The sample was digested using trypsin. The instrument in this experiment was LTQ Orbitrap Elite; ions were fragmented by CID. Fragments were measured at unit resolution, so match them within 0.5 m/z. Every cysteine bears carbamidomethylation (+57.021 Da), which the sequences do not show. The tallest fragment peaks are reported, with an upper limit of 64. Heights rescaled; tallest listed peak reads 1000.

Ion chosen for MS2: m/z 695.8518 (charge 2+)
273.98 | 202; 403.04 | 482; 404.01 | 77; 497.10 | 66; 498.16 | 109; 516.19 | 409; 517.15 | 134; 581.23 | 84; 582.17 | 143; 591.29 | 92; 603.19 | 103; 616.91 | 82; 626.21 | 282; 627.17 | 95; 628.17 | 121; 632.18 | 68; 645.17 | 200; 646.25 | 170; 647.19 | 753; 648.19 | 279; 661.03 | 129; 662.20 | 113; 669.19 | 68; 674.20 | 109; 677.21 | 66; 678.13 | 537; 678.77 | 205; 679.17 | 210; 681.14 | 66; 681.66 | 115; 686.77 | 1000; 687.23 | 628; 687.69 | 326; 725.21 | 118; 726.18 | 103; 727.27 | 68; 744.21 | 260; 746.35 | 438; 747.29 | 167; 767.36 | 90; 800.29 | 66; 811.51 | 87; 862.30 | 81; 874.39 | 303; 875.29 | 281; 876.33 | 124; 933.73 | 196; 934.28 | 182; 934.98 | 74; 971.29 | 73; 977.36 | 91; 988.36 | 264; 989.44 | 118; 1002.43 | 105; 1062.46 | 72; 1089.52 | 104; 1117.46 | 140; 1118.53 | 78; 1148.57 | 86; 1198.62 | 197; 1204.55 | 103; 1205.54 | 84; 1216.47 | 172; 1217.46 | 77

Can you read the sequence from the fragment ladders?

With m/z 695.8518 and charge 2+, the precursor has a neutral mass of 1389.689 Da.

y series, reading in from the C-terminus, initial value water plus a proton (19.018):
y 403.04: +384.02 = a gap, left open
y 516.19: +113.15 = L/I
y 647.19: +131.00 = M
y 746.35: +99.16 = V
y 874.39: +128.04 = K/Q
y 1002.43: +128.04 = K/Q
y 1089.52: +87.09 = S
y 1204.55: +115.03 = D
Subtract the last y ion from the whole peptide (MH+): 186.15 = a gap (could be W, or A + D, or E + G, or S + V, in either order)

The b ions, taken from the N-terminus, build up from a proton (1.007):
b 517.15: +516.14 = a gap, left open
b 645.17: +128.02 = K/Q
b 744.21: +99.04 = V
b 988.36: +244.15 = a gap (could be D + E, or F + P, or L/I + M, or M(+15.99) + P, in either order)
b 1117.46: +129.10 = E
b 1216.47: +99.01 = V
Whole peptide (MH+, less water) minus the last b ion: 156.22 = R

So far the sequence reads <gap 186.15>DS(K/Q)(K/Q)VMLEVR, with masses in place of the unread parts. Leu and Ile weigh the same, so both are written L.

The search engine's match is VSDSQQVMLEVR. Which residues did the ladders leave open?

- VS: calculated 186.100, observed 186.15
Its calculated mass is 1389.692 Da, and the precursor gives 1389.689.

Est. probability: 99%
Explained peaks: 403.04 y3, 516.19 y4, 647.19 y5, 746.35 y6, 874.39 y7, 1002.43 y8, 1089.52 y9, 1204.55 y10, 517.15 b5, 645.17 b6, 744.21 b7, 988.36 b9, 1117.46 b10, 1216.47 b11, 498.16 y4-H2O, 628.17 b6-NH3, 971.29 b9-NH3, 273.98 a3 or y2, 686.77 precursor-H2O++, 404.01 y3 isotope, 648.19 y5 isotope, 747.29 y6 isotope, 989.44 b9 isotope, 1118.53 b10 isotope, 1205.54 y10 isotope, 1217.46 b11 isotope